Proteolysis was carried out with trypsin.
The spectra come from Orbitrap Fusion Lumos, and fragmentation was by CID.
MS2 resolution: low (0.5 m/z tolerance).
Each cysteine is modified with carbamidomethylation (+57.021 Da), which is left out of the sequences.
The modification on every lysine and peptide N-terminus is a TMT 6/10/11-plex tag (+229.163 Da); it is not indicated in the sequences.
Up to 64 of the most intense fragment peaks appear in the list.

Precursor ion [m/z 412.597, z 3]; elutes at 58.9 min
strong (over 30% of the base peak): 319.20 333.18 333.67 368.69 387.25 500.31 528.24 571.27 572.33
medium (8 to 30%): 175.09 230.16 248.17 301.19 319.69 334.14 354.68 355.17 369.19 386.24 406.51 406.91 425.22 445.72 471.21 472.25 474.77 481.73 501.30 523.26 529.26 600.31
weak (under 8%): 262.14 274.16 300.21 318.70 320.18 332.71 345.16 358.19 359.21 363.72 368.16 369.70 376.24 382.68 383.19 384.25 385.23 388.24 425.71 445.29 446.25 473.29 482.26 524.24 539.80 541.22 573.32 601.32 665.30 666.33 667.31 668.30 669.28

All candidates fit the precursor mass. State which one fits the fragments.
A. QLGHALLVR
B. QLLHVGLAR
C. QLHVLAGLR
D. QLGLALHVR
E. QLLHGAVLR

A: QLGHALLVR. Count the b and y ions that match: 15 for A, 5 for B, 9 for C, 9 for D and 8 for E.

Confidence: confident, 99%
Peak assignments:
ion	m/z
b(4)++	333.18
y(5)+	571.27
y(4)+ or a(3)+	500.31
b(3)+	528.24
b(5)++	368.69
y(5)+ 13C	572.33
y(3)+	387.25
y(6)++	354.68
precursor-H2O+++	406.51
b(3)+ 13C	529.26
b(6)++	425.22
b(2)+	471.21
y(1)+	175.09
b(7)++	481.73
y(2)+	274.16
b(1)+	358.19
y(3)+ 13C	388.24
b(4)+	665.30
y(7)++	383.19